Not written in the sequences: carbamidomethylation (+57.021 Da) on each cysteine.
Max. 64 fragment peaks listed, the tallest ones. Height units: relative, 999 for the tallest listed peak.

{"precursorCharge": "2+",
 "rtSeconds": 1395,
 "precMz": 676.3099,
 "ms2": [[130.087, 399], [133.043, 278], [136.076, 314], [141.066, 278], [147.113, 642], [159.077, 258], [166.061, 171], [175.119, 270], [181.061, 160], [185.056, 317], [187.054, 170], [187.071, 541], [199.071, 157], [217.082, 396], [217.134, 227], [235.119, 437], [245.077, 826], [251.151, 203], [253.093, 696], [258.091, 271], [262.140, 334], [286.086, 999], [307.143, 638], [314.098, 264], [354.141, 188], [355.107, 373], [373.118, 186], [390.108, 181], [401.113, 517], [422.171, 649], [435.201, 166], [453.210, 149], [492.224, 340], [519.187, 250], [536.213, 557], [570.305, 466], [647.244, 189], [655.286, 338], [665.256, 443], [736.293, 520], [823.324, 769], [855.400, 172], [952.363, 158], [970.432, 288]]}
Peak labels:
y1 +K 147.113
y2 +C 307.143
y3 +Q 435.201
y4 +G 492.224
y5 +Y 655.286
y7 +TV 855.400
y8 +D 970.432
y1-NH3 130.087
a2 217.134
int(HDT) 354.141
int(HDTV) 453.210
immonium C(cam) 133.043
immonium Y 136.076
Best hit: FPHDTVYGQCK
ID confidence: 99%
Modifications: only the fixed ones; Precursor mass error: +1.9 ppm; Share of listed intensity explained: 26%; Bonds covered: 7 of 10; Protein: Fetuin B (FETUB, F6RRV1); Residues: 113-123; Species: Equus caballus; Measured neutral mass: 1350.605 Da; Order not fixed by the main ion series: F1-H3, T5-V6

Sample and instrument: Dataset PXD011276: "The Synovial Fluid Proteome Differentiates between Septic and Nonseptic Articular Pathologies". The sample comes from Equus caballus. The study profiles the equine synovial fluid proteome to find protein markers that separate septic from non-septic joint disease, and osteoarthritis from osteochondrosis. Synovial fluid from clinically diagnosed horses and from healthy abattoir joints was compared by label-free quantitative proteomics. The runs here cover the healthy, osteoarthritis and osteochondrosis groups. The peptides result from digestion with trypsin. These spectra were measured on Q Exactive.